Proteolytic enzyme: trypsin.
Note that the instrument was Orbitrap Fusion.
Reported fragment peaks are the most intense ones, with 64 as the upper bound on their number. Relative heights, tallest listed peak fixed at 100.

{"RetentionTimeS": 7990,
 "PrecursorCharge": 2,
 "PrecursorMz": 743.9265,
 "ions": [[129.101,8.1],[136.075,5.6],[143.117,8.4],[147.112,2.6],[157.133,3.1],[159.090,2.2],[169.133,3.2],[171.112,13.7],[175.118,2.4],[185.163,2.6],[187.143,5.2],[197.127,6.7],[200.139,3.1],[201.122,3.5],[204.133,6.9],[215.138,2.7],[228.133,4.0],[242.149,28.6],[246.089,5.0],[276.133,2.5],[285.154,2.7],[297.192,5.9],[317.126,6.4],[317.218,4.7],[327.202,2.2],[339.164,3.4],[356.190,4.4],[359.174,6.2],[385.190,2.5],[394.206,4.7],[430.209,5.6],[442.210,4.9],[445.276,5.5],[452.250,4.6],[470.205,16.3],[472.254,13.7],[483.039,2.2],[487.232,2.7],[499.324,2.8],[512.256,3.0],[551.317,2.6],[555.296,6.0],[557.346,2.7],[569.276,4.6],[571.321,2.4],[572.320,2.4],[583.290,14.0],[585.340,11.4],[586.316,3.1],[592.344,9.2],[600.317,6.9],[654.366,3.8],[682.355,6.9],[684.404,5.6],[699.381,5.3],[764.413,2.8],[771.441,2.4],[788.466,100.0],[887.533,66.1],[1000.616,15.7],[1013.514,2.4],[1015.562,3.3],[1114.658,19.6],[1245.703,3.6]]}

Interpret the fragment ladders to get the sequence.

A precursor at m/z 743.9265 with charge 2+ means a neutral mass of 1485.838 Da.

y ions read from the C-terminal end; the starting point is water plus a proton (19.018):
y1 147.112: +128.094 = K
y2 204.133: +57.021 = G
y3 317.218: +113.085 = L/I
y4 445.276: +128.058 = Q
y5 592.344: +147.068 = F
y7 788.466: +196.122 = possibly P + V
y8 887.533: +99.067 = V
y9 1000.616: +113.083 = L/I
y10 1114.658: +114.042 = N
y11 1245.703: +131.045 = M
Final y -> MH+: 241.14 = possibly L/I + Q

b series (read from the N-terminus; start 1.007, a proton):
b2 171.112: +170.105 = possibly A + V, or G + L/I
b3 242.149: +71.037 = A
b5 487.232: +245.083 = possibly M + N
b6 600.317: +113.085 = L/I
b7 699.381: +99.064 = V

So far the sequence reads (170.105 Da)AMNLV(196.122 Da)FQLGK, with masses in place of the unread parts. Any L could be I.

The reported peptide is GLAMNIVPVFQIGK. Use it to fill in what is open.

170.105: GL, 170.106 by calculation
196.122: PV, 196.121 by calculation
Total: 1485.838 Da calculated, 1485.838 Da from the precursor.

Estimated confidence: 0.99
Annotated peaks: y1-H2O (129.101), a2 (143.117), y1 (147.112), internal-VP-CO (169.133), b2 (171.112), internal-VP (197.127), internal-NI-CO (200.139), y2 (204.133), internal-NI (228.133), b3 (242.149), internal-MN (246.089), internal-FQ (276.133), internal-AMN (317.126), y3 (317.218), internal-NIV (327.202), internal-MNI (359.174), internal-LAMN (430.209), y4 (445.276), b5-NH3 (470.205), internal-PVFQ (472.254), b5 (487.232), a6 (572.320), b6-NH3 (583.290), internal-PVFQI (585.340), y5 (592.344), b6 (600.317), b7-NH3 (682.355), b7 (699.381), y7-NH3 (771.441), y7 (788.466), y8 (887.533), y9 (1000.616), y10 (1114.658), y11 (1245.703)